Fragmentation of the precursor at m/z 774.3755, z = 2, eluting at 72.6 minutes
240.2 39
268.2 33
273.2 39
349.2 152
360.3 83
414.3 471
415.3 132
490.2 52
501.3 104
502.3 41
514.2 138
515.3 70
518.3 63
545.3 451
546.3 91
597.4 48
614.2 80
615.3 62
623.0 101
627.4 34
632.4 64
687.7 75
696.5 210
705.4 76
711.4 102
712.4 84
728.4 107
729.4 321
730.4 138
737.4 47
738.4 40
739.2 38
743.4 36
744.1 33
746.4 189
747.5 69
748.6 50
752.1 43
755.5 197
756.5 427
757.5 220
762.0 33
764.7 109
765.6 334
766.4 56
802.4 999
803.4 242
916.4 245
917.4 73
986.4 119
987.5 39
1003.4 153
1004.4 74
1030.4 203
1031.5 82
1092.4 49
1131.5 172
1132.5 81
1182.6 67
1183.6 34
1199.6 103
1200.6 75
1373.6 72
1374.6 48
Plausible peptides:
1. GVFLTNNPC(+57.02)PVC(+71.04)R: 75%
Fragment ions: 349.2 y2, 490.2 a5, 501.3 b5-NH3, 502.3 b5-NH3 13C, 518.3 b5, 545.3 y4, 546.3 y4 13C, 623.0 y10++, 632.4 b6, 696.5 y11++, 705.4 y5, 728.4 b7-H2O, 729.4 b7-NH3, 730.4 b7-NH3 13C, 746.4 b7, 747.5 b7 13C, 765.6 parent-H2O++, 802.4 y6, 803.4 y6 13C, 916.4 y7, 917.4 y7 13C, 986.4 b9-NH3, 987.5 b9-NH3 13C, 1003.4 b9, 1004.4 b9 13C, 1030.4 y8, 1031.5 y8 13C, 1131.5 y9, 1132.5 y9 13C, 1182.6 b11-NH3, 1183.6 b11-NH3 13C, 1199.6 b11, 1200.6 b11 13C

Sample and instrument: Sample organism: Magallana gigas. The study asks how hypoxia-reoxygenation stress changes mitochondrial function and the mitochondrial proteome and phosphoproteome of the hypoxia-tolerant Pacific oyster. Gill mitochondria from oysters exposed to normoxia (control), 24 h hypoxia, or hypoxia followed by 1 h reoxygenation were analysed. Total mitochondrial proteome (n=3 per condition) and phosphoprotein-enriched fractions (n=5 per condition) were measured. The sample: material: gill mitochondria; extract: phosphoprotein-enriched mitochondrial proteins. Digested with trypsin. The data were collected using CID fragmentation. Fragment masses are of low resolution, good to about 0.5 m/z.